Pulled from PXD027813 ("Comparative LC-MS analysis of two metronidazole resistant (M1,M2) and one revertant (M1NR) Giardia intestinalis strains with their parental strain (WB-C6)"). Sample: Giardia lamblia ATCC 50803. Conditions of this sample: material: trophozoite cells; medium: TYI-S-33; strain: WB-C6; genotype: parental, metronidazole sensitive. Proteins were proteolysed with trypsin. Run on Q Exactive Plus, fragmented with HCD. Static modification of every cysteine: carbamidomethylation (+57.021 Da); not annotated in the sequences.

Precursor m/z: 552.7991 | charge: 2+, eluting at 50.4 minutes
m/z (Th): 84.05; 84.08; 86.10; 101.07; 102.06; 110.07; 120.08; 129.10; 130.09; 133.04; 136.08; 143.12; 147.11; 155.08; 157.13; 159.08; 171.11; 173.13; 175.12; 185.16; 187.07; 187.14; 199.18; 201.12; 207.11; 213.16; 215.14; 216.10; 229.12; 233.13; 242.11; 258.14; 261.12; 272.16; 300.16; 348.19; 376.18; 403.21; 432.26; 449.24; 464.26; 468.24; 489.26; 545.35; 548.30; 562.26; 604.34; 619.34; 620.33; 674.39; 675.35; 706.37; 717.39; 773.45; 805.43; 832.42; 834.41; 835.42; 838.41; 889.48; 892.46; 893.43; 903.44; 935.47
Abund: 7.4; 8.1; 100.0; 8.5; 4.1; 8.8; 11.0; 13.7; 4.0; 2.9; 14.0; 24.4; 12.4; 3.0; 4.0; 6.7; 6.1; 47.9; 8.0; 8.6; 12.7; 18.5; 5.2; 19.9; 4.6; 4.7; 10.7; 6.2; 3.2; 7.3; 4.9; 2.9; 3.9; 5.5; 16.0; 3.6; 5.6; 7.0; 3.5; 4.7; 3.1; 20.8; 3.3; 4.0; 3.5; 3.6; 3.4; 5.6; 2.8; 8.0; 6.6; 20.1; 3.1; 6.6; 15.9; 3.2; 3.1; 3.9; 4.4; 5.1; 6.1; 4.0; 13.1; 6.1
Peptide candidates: {"DALVSAVTGSGK": "near certain"}
Mods: none
Molecular formula: C46H81N13O18
Calculated mass: 1103.5823 Da
Mass error: +1.3 ppm
Share of listed intensity explained: 36%
Backbone bonds with an ion: 8 of 11
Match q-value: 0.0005
Source protein: ATP-dependent RNA helicase (GL50803_0013791, A8BCX9)
Protein's organism: Giardia intestinalis
Neutral mass: 1103.584 Da
Residues the ladder does not order: D1-A2, G9-G11
Interpreted peaks: 86.10: L/I immonium | 706.37: y8 | 300.16: b3 | 129.10: y1-H2O | 187.07: b2 | 147.11: y1 | 84.08: K-NH3 immonium | 159.08: a2 | 619.34: y7 | 272.16: a3 | 449.24: y5 | 130.09: y1-NH3 | 348.19: y4 | 548.30: y6 | 258.14: int(VSA)